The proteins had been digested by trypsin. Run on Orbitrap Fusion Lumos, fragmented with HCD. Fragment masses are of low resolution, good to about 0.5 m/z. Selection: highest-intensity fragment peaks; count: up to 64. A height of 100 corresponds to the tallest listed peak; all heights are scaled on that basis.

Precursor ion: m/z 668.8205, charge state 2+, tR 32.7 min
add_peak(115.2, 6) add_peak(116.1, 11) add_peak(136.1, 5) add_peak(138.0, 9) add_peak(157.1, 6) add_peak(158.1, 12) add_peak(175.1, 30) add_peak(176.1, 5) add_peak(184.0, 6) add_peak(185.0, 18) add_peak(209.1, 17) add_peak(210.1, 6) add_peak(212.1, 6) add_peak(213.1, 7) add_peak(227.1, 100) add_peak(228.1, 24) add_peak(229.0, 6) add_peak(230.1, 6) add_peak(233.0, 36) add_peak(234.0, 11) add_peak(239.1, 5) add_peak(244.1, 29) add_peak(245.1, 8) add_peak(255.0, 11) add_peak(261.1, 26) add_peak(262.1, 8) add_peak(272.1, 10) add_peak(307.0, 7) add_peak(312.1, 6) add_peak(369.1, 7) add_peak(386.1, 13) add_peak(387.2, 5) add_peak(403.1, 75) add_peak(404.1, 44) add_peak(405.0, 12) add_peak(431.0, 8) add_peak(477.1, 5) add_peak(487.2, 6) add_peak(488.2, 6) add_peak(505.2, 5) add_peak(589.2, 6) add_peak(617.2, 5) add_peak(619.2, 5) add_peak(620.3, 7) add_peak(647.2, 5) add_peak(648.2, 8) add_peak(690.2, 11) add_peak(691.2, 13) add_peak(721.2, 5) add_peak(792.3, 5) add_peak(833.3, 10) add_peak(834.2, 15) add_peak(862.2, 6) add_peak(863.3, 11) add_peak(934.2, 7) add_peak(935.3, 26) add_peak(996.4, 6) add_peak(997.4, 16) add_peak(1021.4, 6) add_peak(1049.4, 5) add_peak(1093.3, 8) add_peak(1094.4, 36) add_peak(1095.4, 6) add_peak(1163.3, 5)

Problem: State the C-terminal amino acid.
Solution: R = arginine.

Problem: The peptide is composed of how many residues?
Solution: 12 amino acid residues.

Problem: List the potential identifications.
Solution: SRPYE[Methyl]TADGGNR
Confidence: 0.90

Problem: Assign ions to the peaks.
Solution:
| m/z | ion |
|---|---|
| 227.1 | b2-NH3 |
| 403.1 | y4 |
| 175.1 | y1 |
| 244.1 | b2 |
| 386.1 | y4-NH3 |
| 158.1 | y1-NH3 |
| 690.2 | y7 |
| 833.3 | y8 |
| 272.1 | y2-NH3 |
| 1093.3 | y10 |
| 934.2 | b8 |
| 487.2 | b4-NH3 |
| 589.2 | y6 |
| 157.1 | y1-H2O |
| 996.4 | y9 |
| 647.2 | b5 |
| 619.2 | a5 |
| 136.1 | Y immonium |

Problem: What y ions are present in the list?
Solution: y1, y4, y6, y7, y8, y9 and y10.

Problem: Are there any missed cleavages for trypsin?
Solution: No.

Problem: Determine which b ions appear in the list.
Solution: b2, b5 and b8.

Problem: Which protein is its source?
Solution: Uncharacterized protein ORF127 (ORF127, F1D1F0, Vibrio phage), residues 170 to 181.